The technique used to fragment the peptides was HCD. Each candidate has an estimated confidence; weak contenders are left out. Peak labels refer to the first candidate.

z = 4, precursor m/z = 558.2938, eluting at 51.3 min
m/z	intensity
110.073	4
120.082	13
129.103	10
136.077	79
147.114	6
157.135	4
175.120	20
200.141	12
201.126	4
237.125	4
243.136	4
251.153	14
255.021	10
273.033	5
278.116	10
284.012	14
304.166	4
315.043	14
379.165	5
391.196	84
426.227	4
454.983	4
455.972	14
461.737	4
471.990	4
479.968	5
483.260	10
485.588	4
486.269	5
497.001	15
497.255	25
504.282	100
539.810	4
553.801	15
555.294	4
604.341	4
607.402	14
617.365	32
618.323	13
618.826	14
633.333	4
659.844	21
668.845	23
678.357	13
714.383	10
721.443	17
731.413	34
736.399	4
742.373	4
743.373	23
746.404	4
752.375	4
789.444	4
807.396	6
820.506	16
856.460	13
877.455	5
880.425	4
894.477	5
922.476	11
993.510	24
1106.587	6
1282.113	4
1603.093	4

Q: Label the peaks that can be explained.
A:
y1 175.120
y2 304.166
y3 391.196
y4 504.282
y5 617.365
y6 731.413
y7 894.477
b2 251.153
b6 736.399
b7++ 426.227
b8 922.476
b8++ 461.737
b9 993.510
b9++ 497.255
b10 1106.587
b10++ 553.801
b11++ 618.323
b12++ 668.845
b14++ 807.396
y4-H2O 486.269
y6-NH3 714.383
y7-NH3 877.455
b12-H2O++ 659.844
int(LS) 201.126
int(IE) 243.136
int(YN) 278.116
int(TYN) 379.165
H immonium 110.073
Y immonium 136.077
b11++ isotope 618.826

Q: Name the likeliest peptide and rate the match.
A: IHKEDIDAAIETYNLLSER
Conf.: very strong
Competing matches: none in contention

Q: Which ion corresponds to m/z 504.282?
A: The peak at m/z 504.282 is assigned to y4, which represents the last 4 residues (LSER), charge 1+.

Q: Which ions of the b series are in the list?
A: b2, b6, b7, b8, b9, b10, b11, b12 and b14.

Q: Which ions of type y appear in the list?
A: y1, y2, y3, y4, y5, y6 and y7.

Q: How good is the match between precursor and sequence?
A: Calculated m/z 558.2892 implies an error of +8.2 ppm.